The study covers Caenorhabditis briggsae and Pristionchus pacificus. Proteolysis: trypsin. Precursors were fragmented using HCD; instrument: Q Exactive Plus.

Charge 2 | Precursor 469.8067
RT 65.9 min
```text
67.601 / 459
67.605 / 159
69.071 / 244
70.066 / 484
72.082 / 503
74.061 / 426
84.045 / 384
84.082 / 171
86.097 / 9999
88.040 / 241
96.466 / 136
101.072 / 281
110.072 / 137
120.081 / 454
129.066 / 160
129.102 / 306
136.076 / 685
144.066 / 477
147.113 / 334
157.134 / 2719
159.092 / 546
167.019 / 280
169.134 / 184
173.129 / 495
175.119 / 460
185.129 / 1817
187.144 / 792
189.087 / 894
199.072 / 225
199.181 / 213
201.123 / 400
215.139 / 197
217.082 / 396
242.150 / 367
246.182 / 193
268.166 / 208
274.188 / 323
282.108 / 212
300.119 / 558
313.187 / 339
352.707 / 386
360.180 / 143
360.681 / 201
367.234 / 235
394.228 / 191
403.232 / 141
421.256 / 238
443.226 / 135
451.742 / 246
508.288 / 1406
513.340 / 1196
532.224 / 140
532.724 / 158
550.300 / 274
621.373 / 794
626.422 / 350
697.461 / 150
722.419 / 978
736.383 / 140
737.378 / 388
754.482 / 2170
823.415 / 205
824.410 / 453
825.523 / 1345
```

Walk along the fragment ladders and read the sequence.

From precursor m/z 469.8067 and charge 2+, the neutral mass comes to 937.599 Da.

Stepping through the y ions from the C-terminus, beginning from water plus a proton (19.018):
y1 147.113: +128.095 = K
y2 246.182: +99.069 = V
y 513.340: +267.158 = a stretch of undetermined residues
y 626.422: +113.082 = L/I
y 697.461: +71.039 = A
y 754.482: +57.021 = G
y 825.523: +71.041 = A
Between the last y ion and the whole peptide (MH+): 113.08 = L/I

Starting from a proton (1.007), the b series reads from the N-terminus:
b2 185.129: +184.122 = a mass that would fit A + L/I
b3 242.150: +57.021 = G
b4 313.187: +71.037 = A

Result: LAGAL<267.158>VK, incomplete where a mass is shown. Mass does not tell L from I, so L stands for either.

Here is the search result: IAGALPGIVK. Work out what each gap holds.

PGI weighs 267.158, for the gap of 267.158.
Its calculated mass is 937.596 Da, and the precursor gives 937.599.

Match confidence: confident
Fragment matches:
147.113 → y1
246.182 → y2
513.340 → y5
626.422 → y6
697.461 → y7
754.482 → y8
825.523 → y9
185.129 → b2
242.150 → b3
313.187 → b4
129.102 → y1-H2O
157.134 → a2
101.072 → internal AG-CO
129.066 → internal AG
268.166 → internal LPG
367.234 → internal PGIV
70.066 → imm P
72.082 → imm V
84.082 → imm K-NH3
86.097 → imm L/I